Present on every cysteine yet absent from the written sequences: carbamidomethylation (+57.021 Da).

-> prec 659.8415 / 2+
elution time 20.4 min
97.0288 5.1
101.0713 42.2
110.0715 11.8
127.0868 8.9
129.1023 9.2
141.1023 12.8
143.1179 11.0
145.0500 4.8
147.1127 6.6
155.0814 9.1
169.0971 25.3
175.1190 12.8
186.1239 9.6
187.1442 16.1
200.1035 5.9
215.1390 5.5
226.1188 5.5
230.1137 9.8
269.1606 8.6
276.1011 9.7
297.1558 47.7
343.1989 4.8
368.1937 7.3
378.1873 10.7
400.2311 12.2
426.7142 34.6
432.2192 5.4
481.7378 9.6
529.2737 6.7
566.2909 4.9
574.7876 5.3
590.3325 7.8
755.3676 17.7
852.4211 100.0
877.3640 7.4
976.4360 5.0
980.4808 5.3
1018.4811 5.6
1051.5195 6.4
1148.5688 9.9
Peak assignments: 175.12 (y1) | 400.23 (y4) | 529.27 (y5) | 755.37 (y7) | 378.19 (y7^2) | 852.42 (y8) | 426.71 (y8^2) | 980.48 (y9) | 1051.52 (y10) | 1148.57 (y11) | 574.79 (y11^2) | 481.74 (y9-H2O^2) | 143.12 (a2) | 127.09 (internal-GP-CO) | 141.10 (internal-PA-CO) | 155.08 (internal-GP) | 169.10 (internal-PA) | 200.10 (internal-AQ) | 226.12 (internal-QP) | 297.16 (internal-PAQ) | 101.07 (imm Q)
Best match: AVPAQPPEEGPAR
Probability correct: 99%
PTMs: none; Precursor error: +0.6 ppm; Share of listed intensity explained: 73%; Bonds covered: 8 of 12; Observed mass: 1317.668 Da; Residues the ladder does not order: A1-V2, P7-E8, G10-A12
Probably mixed in: TIQVDNTDAEGR, charge 2, m/z 659.82; its peaks: 215.14 (b2) | 343.20 (b3) | 432.22 (y4) | 877.36 (y8) | 976.44 (y9)

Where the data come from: The specimen is from Canis lupus familiaris. Enzymatic digestion was performed using trypsin. MS instrument: Q Exactive Plus.